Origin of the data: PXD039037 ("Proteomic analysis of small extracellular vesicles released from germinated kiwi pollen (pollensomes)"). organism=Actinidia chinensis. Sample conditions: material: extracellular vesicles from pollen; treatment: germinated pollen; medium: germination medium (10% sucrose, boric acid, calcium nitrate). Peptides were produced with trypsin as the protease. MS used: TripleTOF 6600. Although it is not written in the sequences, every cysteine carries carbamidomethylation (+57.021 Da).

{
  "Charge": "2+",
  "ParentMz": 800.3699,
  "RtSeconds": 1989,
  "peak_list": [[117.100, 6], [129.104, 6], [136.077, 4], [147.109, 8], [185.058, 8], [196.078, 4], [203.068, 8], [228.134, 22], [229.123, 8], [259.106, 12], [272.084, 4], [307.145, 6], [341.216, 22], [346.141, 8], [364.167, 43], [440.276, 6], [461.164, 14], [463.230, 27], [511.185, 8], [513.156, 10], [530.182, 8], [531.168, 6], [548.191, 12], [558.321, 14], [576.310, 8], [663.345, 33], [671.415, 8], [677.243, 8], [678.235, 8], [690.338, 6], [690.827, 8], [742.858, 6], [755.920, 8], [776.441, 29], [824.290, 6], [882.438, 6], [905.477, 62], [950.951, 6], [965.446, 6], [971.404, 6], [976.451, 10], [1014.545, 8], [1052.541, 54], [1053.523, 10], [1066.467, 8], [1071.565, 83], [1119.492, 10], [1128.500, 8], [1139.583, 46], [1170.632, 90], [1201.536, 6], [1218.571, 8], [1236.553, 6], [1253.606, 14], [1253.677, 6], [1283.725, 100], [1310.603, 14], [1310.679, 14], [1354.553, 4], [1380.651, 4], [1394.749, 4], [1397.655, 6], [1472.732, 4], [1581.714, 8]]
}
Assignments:
b2-H2O: 185.06
b2: 203.07
b3-H2O: 272.08
y2: 307.15
y3: 364.17
b5: 461.16
y4: 463.23
b6-H2O: 530.18
b6-NH3: 531.17
b6: 548.19
y5: 576.31
y6: 663.35
b7-H2O: 677.24
b7-NH3: 678.24
y13-H2O++: 690.34
y13-NH3++: 690.83
y14++: 742.86
y7: 776.44
b8: 824.29
y8: 905.48
y9: 1052.54
b11-H2O: 1119.49
y10: 1139.58
b12-H2O: 1218.57
b12: 1236.55
y11: 1253.61
y13-NH3: 1380.65
y13: 1397.66
Sequences that fit:
1) DSSGNSFELSLVGCK 0.99
Modified residues: only the fixed ones | Mass error: +0.4 ppm | Measured neutral mass: 1598.725 Da | Order not shown by the fragments: S3-G4, C14-K15